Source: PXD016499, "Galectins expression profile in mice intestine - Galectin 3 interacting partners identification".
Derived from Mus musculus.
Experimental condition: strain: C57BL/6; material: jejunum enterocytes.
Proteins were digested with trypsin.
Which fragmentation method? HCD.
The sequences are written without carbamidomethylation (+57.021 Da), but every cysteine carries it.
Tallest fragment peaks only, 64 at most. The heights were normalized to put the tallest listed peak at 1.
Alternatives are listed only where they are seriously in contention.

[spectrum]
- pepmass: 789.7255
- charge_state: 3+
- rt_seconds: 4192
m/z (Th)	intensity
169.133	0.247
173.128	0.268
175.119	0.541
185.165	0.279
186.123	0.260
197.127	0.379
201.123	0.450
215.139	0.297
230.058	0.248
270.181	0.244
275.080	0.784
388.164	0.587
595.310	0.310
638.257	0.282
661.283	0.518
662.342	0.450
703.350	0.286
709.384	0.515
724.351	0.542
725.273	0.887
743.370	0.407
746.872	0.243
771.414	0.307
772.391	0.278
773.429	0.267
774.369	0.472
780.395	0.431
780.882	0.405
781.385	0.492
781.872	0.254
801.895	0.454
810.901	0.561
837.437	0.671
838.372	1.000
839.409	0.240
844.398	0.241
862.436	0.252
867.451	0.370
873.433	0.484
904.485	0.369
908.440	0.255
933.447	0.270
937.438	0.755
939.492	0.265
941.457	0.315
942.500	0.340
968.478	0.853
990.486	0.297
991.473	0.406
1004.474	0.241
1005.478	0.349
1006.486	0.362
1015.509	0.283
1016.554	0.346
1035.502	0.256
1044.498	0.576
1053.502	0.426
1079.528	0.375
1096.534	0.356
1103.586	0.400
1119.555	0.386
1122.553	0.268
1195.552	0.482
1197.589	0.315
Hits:
- CNLAGKPVVCATQMLESM(ox)ITK (almost certain)
Modified residues: oxidation on M18
Molecular formula: C98H171N27O32S4
Precursor error: +3.4 ppm
Matched intensity: 17%
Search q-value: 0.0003
From protein: Pyruvate kinase PKLR (Pklr, P53657)
Residues: 360-380
Taxon: Mus musculus
Marked peaks: 275.080 is b2; 388.164 is b3; 595.310 is y5; 724.351 is y6; 837.437 is y7; 968.478 is y8; 1096.534 is y9; 1197.589 is y10